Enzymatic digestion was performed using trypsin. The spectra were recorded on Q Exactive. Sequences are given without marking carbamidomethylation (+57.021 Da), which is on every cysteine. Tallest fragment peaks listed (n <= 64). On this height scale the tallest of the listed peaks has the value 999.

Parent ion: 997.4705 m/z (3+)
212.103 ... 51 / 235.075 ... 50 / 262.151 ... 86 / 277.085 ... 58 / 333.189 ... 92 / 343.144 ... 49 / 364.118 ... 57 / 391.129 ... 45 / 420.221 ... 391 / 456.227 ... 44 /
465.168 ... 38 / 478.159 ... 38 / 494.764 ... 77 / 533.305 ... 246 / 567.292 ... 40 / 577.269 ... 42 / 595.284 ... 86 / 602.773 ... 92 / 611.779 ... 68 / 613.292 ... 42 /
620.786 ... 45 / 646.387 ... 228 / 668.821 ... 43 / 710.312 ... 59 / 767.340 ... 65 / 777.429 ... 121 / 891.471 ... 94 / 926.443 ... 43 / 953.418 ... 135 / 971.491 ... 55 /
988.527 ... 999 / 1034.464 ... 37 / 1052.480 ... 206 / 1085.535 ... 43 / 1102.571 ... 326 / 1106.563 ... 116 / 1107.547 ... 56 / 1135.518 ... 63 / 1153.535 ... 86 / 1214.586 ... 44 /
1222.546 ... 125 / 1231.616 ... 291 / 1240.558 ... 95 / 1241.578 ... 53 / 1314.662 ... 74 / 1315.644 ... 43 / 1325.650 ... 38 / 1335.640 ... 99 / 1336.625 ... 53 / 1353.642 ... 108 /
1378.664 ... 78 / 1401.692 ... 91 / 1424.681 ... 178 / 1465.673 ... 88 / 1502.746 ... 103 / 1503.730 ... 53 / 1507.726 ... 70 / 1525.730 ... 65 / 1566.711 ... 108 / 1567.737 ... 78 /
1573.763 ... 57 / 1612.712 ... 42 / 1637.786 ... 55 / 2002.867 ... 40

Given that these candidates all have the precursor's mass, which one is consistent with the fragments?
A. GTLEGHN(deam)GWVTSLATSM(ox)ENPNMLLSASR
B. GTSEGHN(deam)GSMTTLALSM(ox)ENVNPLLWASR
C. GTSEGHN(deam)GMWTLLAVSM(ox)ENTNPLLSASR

A fits best. In terms of matched b and y ions, the counts are 28 for A, 2 for B and 5 for C.

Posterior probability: 98%
Marked peaks: 262.151 y2, 333.189 y3, 420.221 y4, 533.305 y5, 646.387 y6, 777.429 y7, 891.471 y8, 988.527 y9, 494.764 y9 2+, 1102.571 y10, 1231.616 y11, 1378.664 y12, 1465.673 y13, 1566.711 y14, 1637.786 y15, 595.284 b6, 710.312 b7, 767.340 b8, 953.418 b9, 1052.480 b10, 1153.535 b11, 577.269 b11 2+, 1240.558 b12, 620.786 b12 2+, 1353.642 b13, 1424.681 b14, 1525.730 b15, 2002.867 b19, 971.491 y9-NH3, 1085.535 y10-NH3, 1214.586 y11-NH3, 1573.763 y15-CH4SO, 1034.464 b10-H2O, 1135.518 b11-H2O, 1222.546 b12-H2O, 611.779 b12-H2O 2+, 1335.640 b13-H2O, 1336.625 b13-NH3, 668.821 b13-NH3 2+, 1507.726 b15-H2O, 567.292 a6, 1325.650 a13, 212.103 int. NP, 235.075 int. SM(ox), 277.085 int. M(ox)E, 343.144 int. PNM, 364.118 int. SM(ox)E, 391.129 int. M(ox)EN, 456.227 int. PNML, 465.168 int. TSM(ox)E, 478.159 int. SM(ox)EN